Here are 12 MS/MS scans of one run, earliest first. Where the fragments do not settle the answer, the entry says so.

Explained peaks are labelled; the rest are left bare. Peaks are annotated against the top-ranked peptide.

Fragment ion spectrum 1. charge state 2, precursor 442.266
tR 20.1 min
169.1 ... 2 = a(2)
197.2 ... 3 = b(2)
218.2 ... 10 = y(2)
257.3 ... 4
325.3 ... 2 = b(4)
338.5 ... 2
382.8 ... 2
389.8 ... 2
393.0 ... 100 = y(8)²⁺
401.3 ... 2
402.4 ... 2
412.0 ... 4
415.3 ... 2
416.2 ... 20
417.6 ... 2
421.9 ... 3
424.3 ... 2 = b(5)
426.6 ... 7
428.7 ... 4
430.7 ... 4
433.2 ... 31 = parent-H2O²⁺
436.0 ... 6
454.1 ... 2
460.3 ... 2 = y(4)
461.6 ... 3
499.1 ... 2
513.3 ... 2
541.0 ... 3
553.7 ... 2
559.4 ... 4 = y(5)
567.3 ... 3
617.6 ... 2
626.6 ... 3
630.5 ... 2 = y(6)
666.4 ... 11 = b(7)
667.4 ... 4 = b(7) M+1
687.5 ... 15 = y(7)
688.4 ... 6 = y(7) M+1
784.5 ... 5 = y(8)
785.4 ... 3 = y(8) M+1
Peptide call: VPGAVIEAK
How sure: almost certain
Also possible: none close

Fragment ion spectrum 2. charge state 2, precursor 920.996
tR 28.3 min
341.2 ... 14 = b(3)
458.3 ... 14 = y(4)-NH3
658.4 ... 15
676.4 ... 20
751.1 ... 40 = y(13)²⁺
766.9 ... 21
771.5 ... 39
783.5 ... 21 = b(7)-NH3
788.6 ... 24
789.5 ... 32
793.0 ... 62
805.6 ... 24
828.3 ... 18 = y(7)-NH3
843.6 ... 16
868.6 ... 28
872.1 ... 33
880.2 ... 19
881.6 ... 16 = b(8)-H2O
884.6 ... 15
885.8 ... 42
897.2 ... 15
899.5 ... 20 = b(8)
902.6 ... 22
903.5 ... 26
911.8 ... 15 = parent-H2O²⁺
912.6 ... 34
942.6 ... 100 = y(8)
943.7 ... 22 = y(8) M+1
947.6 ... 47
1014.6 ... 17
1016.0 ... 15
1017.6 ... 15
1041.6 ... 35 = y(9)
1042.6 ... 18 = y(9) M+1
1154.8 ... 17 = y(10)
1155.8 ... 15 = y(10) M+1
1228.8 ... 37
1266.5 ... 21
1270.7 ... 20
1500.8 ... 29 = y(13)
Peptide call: NLIAC(+57.02)DIVPEKLEQAK
How sure: highly likely
Also possible: none close

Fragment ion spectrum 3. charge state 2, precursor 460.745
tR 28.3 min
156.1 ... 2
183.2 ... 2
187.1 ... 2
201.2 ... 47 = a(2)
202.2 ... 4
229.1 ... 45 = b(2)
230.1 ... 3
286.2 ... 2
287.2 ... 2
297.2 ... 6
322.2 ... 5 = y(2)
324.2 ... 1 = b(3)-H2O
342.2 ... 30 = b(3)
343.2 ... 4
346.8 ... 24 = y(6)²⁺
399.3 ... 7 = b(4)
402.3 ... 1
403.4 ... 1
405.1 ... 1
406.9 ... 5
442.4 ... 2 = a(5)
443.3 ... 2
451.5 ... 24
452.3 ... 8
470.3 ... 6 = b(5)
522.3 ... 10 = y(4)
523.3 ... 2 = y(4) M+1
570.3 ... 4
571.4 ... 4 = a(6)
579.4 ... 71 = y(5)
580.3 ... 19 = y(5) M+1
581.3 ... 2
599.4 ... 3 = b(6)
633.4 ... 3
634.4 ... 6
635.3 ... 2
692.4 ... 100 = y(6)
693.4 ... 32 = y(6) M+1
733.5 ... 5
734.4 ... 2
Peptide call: DILGAEFR
How sure: almost certain
Also possible: none close

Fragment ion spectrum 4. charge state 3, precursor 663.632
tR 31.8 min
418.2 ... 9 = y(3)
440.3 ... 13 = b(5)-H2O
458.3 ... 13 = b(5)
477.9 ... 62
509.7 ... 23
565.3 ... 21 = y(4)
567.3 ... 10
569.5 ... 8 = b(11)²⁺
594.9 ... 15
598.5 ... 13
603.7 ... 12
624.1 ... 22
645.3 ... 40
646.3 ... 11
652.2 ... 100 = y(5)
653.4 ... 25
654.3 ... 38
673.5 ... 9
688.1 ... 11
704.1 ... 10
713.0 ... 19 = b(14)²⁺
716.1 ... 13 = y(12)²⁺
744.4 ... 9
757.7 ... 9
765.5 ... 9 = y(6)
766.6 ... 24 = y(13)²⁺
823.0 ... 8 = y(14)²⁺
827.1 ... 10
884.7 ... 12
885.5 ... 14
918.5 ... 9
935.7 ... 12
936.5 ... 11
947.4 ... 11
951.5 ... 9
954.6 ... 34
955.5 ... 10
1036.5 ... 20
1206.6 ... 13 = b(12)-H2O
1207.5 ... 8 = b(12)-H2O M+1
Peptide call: GTDALTDDFNSSISFDQR
How sure: highly likely
Also possible: none close

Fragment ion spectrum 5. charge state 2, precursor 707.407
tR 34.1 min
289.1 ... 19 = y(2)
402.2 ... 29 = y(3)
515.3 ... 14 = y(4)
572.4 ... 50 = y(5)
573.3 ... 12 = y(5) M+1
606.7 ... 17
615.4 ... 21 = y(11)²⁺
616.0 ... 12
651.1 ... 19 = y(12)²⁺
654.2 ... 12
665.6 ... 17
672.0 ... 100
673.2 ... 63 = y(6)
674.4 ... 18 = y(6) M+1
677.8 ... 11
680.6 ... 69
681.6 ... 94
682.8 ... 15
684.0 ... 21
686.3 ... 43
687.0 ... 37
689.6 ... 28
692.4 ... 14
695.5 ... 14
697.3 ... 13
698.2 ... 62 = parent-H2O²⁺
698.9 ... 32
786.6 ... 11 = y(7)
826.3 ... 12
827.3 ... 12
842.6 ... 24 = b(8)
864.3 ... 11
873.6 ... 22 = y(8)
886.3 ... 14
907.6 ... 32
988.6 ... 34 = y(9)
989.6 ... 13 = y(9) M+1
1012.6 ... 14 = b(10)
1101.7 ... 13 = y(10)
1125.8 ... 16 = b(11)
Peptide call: LAQLDSLTGLLNR
How sure: almost certain
Also possible: none close

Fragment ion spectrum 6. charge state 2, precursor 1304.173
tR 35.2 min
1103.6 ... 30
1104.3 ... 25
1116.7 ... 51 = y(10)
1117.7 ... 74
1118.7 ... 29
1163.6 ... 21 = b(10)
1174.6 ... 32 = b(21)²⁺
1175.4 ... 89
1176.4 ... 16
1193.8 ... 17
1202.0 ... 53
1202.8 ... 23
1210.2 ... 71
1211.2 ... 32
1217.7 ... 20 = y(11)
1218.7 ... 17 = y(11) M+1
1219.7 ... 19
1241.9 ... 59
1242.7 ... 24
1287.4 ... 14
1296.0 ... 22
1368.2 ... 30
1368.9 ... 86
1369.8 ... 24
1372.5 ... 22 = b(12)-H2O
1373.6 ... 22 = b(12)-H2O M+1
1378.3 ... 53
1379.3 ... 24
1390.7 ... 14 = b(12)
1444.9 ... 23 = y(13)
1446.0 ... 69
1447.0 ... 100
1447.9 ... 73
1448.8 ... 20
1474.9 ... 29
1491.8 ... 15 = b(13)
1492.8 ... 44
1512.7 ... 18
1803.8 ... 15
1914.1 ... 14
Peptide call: TVSDFKQELDNLTPITTDTDILK
How sure: about even
Also possible: none close

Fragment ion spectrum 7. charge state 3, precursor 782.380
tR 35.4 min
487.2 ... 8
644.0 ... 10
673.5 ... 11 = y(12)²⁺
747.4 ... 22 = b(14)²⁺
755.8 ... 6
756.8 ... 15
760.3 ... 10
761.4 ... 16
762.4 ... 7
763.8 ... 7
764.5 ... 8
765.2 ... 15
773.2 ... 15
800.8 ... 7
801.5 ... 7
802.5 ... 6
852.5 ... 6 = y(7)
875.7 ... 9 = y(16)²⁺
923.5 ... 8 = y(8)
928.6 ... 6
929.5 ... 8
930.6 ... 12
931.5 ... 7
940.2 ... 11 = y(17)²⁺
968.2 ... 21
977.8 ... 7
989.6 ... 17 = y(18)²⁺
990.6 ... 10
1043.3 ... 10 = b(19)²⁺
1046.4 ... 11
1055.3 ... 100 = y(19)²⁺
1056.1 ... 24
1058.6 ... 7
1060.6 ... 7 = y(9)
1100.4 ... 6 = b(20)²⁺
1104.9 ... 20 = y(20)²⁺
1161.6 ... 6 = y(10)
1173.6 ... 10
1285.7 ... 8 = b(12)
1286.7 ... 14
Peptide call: HVMVETGMDALTHAVESYINK
How sure: almost certain
Also possible: none close

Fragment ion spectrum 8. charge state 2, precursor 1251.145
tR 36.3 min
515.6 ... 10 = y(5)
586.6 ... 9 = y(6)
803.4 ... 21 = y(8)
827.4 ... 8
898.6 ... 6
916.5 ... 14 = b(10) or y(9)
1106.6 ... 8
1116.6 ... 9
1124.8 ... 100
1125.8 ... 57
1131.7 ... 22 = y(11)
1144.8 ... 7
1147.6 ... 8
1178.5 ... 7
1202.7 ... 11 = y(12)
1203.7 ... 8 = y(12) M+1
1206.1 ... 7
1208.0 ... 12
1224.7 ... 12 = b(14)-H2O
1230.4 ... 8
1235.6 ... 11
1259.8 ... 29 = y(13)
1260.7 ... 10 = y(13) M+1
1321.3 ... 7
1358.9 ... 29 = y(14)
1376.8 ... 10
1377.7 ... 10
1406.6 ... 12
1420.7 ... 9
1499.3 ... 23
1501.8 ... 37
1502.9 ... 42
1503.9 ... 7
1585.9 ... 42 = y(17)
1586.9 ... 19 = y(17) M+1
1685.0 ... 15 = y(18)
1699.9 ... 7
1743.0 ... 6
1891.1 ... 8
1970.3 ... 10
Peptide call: GLGSSAAC(+57.02)IVGGLVGANTLC(+57.02)GAPLTGK
How sure: highly likely
Also possible: none close

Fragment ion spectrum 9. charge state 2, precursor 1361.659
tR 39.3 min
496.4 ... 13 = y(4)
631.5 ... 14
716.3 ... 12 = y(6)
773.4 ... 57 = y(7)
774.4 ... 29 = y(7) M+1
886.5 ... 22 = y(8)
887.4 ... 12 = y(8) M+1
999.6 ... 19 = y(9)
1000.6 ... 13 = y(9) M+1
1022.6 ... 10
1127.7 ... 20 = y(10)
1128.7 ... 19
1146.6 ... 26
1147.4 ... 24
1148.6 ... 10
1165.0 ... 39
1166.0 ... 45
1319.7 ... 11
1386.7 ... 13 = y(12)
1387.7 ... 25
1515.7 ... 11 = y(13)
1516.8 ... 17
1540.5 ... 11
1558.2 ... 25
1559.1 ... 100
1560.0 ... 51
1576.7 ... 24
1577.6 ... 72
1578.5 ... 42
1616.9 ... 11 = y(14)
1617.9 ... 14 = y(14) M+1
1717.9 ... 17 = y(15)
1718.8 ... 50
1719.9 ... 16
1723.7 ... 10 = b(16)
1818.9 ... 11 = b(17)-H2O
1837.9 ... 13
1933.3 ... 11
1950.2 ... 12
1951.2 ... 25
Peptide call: LFAAETAMAVTTEC(+57.02)VQLLGGYGYTR
How sure: highly likely
Also possible: none close

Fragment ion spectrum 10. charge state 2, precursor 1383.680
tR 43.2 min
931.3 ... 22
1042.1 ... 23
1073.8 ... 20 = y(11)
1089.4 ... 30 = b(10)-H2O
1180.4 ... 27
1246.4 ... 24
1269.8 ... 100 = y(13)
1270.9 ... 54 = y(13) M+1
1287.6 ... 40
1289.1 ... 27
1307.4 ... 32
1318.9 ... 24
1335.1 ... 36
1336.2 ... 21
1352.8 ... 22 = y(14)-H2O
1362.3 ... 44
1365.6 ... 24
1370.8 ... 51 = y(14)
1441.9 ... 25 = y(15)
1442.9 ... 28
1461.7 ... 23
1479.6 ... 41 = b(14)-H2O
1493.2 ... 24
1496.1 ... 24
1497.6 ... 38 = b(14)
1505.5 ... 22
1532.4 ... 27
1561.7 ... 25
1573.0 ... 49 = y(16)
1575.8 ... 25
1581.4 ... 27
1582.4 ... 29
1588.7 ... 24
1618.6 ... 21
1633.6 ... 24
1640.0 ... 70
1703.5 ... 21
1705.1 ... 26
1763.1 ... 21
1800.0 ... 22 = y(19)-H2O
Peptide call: ASDYFYSDGTSMATPVVTGIAALLSTK
How sure: about even
Also possible: none close

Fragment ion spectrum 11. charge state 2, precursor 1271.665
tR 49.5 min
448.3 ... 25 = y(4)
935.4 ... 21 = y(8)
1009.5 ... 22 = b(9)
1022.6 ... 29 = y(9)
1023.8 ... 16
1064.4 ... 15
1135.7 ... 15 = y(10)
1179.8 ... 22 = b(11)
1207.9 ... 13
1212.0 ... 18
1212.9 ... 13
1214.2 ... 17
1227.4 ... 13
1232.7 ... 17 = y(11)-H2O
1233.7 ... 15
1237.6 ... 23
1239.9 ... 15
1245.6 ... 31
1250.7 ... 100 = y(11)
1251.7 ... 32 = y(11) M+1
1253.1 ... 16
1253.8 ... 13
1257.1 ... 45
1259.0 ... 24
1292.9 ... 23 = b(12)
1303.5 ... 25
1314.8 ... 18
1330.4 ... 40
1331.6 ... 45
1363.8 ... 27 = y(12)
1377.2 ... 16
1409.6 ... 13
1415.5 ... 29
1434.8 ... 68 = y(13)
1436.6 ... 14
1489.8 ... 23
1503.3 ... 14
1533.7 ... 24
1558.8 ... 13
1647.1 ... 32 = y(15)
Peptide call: LLDTNPLEIVAIDLSDQMLAMAR
How sure: highly likely
Also possible: none close

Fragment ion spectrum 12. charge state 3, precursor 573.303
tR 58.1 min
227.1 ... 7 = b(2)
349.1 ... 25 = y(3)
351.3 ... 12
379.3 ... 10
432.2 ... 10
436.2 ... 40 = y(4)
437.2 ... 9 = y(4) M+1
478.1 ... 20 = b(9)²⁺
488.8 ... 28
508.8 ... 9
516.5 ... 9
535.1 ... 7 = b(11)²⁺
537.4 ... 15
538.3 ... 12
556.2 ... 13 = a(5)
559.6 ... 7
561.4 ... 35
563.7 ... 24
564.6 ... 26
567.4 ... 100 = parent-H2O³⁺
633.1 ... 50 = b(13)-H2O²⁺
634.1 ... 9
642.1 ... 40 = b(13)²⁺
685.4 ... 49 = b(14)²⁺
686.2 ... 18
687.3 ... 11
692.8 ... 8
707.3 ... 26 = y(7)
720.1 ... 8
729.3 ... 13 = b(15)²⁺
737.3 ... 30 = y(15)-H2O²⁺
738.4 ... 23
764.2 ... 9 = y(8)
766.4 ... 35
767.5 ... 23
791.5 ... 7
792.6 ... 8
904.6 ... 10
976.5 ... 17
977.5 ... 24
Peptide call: LLEDLADALGGTISSSR
How sure: highly likely
Also possible: none close

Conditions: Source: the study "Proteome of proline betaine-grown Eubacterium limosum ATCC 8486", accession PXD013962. organism=Eubacterium limosum. Experimental condition: strain: ATCC 8486; material: cells; medium: defined medium with 50 mM proline betaine; treatment: growth substrate proline betaine. Cleaved with trypsin. The instrument was Orbitrap Fusion. Fragments were measured at unit resolution, so match them within 0.5 m/z.